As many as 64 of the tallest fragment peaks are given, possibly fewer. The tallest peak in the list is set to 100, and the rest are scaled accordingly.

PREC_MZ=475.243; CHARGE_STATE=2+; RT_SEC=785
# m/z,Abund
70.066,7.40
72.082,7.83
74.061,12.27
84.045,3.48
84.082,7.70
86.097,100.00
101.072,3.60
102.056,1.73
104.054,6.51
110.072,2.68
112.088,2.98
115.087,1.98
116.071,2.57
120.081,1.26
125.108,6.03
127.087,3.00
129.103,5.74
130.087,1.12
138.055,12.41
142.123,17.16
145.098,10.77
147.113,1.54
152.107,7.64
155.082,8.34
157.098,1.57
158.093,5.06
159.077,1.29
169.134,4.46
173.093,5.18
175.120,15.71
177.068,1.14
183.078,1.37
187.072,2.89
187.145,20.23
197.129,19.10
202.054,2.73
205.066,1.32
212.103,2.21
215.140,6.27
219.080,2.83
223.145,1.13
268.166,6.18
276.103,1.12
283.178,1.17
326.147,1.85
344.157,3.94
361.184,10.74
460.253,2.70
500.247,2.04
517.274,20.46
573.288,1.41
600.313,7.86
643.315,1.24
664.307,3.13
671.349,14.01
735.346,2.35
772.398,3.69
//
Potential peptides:
#1 LTAM[+15.9949]GVGER: secure, 99%
Mods: oxidation on M4
Stretches of unproven order: L1-T2, G7-E8
Annotated peaks: y1 175.120 | y3 361.184 | y4 460.253 | y5 517.274 | y6 664.307 | y7 735.346 | b2 215.140 | y1-NH3 158.093 | y3-NH3 344.157 | y5-NH3 500.247 | y6-CH4SO 600.313 | y7-CH4SO 671.349 | y8-CH4SO 772.398 | b2-H2O 197.129 | b3-H2O 268.166 | a2 187.145 | int(GV-CO) 129.103 | int(TA-CO) 145.098 | int(TA-H2O) 155.082 | int(GV) 157.098 | int(GE-CO) 159.077 | int(TA) 173.093 | int(M[+15.9949]G-CO) 177.068 | int(GE) 187.072 | int(M[+15.9949]G) 205.066 | int(AM[+15.9949]) 219.080 | int(AM[+15.9949]G) 276.103 | Imm-V 72.082 | Imm-T 74.061 | Imm-E-H2O 84.045 | Imm-L/I 86.097 | Imm-E 102.056 | Imm-M 104.054 | Imm-R-NH3 112.088

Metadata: Digestion enzyme: trypsin. Frag. method: HCD.